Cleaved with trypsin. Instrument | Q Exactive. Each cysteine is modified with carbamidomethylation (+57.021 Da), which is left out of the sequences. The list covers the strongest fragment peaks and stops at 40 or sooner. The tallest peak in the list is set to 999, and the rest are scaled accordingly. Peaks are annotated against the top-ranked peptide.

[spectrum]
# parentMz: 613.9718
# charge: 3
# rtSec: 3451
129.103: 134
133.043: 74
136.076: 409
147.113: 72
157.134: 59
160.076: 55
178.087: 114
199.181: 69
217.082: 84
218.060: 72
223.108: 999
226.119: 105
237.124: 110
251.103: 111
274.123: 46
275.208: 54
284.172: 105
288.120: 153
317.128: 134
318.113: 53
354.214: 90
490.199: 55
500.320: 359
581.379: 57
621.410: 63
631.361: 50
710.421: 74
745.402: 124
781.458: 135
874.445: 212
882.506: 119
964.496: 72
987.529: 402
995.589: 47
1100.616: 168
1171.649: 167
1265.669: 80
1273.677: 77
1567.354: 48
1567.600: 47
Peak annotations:
| m/z | ion |
|---|---|
| 147.113 | y1 +K |
| 284.172 | y2 +H |
| 581.379 | y5 +AII |
| 710.421 | y6 +E |
| 781.458 | y7 +A |
| 882.506 | y8 +T |
| 995.589 | y9 +L |
| 1273.677 | y11 +YD |
| 251.103 | b2 +SY |
| 129.103 | y1-H2O |
| 223.108 | a2 |
| 218.060 | internal-CG |
| 317.128 | internal-CGV |
| 133.043 | imm C(cam) |
| 136.076 | imm Y |
Best hit: SYCGVYDLTAEAIIHK
ID confidence: 0.99
Modified residues: only the fixed ones
Molecular formula: C82H126N20O26S
Monoisotopic mass: 1838.8873 Da
Share of listed intensity explained: 48%
Bonds covered: 9 of 15
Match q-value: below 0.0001
Neutral mass: 1838.894 Da
Residues whose order the peaks leave open: S1-Y2, C3-V5, Y6-D7, A12-I14